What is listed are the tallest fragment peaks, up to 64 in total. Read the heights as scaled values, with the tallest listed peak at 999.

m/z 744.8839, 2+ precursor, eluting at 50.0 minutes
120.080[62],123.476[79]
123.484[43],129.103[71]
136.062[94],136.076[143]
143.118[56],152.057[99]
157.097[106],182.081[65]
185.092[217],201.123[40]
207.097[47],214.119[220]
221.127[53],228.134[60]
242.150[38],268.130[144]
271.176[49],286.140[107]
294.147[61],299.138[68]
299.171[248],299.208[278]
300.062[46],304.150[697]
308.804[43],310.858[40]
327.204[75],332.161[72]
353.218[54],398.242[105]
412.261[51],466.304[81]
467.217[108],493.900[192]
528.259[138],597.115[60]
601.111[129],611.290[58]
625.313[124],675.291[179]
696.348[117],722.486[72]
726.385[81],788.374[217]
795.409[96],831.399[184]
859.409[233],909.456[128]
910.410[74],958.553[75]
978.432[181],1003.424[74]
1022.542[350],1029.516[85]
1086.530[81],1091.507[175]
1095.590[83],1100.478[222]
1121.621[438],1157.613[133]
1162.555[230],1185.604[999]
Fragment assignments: y2 = 207.097, y3 = 304.150, y4 = 467.217, y8 = 831.399, y9 = 978.432, y10 = 1091.507, y11 = 1162.555, b2 = 157.097, b3 = 214.119, b4 = 327.204, b5 = 398.242, b10 = 909.456, b11 = 1022.542, b12 = 1185.604, y3-H2O = 286.140, a2 = 129.103, a4 = 299.208, a12 = 1157.613, int PS = 185.092, int GGL = 228.134, int GLA = 242.150, int GGLA = 299.171, int ALM(ox) = 332.161, Y immonium = 136.076
Candidates:
1. VGGLALM(ox)GGHLYPST, probability 0.99
Chemical formula: C66H105N17O20S
Calculated mass: 1487.7443 Da
Share of listed intensity explained: 55%
Backbone bonds with an ion: 10 of 14
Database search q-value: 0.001
Protein's organism: Homo sapiens
Precursor neutral mass: 1487.753 Da
Order not shown by the fragments: V1-G2, G8-H10, S14-T15

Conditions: This sample is of Homo sapiens origin. The sample: strain: C1R.B*35:01; material: B-lymphoblastoid cells; genotype: transfected with HLA-B*35:01; treatment: uninfected; extract: HLA class I peptides immunopurified with W6/32 antibody; fraction: pool 6. Was there a digestion step? No, the peptides were measured without protease treatment. Data acquired on Q Exactive.